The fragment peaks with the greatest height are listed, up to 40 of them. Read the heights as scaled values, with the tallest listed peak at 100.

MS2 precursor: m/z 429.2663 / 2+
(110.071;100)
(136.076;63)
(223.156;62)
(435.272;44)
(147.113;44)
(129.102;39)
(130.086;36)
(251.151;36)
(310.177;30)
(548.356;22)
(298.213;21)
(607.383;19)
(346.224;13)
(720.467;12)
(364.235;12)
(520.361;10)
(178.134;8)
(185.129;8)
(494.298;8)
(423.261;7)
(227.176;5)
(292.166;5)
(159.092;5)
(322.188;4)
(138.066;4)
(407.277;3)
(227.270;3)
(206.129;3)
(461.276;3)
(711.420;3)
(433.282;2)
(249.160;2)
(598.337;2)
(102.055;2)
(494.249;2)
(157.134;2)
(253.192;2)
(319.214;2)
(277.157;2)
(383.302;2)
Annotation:
y1	147.113
y2	310.177
y3	423.261
y4	494.298
y5	607.383
y6	720.467
b2	251.151
b3	364.235
b4	435.272
b5	548.356
b6	711.420
y1-H2O	129.102
y1-NH3	130.086
y2-H2O	292.166
b3-H2O	346.224
a2	223.156
a4	407.277
a5	520.361
int. LA-CO	157.134
int. LA	185.129
int. IL	227.176
int. LY-CO	249.160
int. LY	277.157
int. ILA	298.213
int. LALY	461.276
imm(H)	110.071
imm(Y)	136.076
Shortlist:
1) HILALYK (99%)
Mods: none | Elemental formula: C42H68N10O9 | Error: +1.1 ppm | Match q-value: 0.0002

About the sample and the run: The peptides come from proteins digested with trypsin. Fragmented using HCD.